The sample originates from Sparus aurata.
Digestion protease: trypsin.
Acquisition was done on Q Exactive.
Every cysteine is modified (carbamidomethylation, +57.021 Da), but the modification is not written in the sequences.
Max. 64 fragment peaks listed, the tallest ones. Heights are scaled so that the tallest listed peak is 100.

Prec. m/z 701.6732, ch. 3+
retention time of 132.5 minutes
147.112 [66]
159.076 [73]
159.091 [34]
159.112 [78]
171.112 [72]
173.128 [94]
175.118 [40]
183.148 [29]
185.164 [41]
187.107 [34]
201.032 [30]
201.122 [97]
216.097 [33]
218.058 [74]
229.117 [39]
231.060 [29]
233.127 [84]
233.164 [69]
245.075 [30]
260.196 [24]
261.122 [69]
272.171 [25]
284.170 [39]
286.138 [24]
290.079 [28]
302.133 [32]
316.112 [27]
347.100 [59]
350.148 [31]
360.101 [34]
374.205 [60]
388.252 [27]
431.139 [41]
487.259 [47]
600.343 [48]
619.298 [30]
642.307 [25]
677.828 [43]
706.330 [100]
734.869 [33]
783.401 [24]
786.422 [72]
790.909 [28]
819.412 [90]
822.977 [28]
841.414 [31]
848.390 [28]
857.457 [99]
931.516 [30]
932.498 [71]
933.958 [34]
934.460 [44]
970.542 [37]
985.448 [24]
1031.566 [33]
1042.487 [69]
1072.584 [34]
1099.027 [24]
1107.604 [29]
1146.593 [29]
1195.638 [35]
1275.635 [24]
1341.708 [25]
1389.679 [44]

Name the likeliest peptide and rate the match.
VADDEALNEDVLLSMGFHK
P(correct): 0.99
Other candidates: -

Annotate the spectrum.
706.330	y6
819.412	y7
171.112	b2
932.498	y8
147.112	y1
1389.679	y12
431.139	internal ADDE
284.170	y2
360.101	internal DDE
1031.566	y9
619.298	y5
1146.593	y10
316.112	internal DEA
1275.635	y11
286.138	b3

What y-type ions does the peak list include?
y1, y2, y5, y6, y7, y8, y9, y10, y11 and y12.

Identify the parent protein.
Hyaluronan and proteoglycan link protein 1a (hapln1, A0A671YB31), residues 67 to 85.

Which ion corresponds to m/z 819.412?
The peak at m/z 819.412 comes from y7, that is, the last 7 residues (LSMGFHK), charge 1+.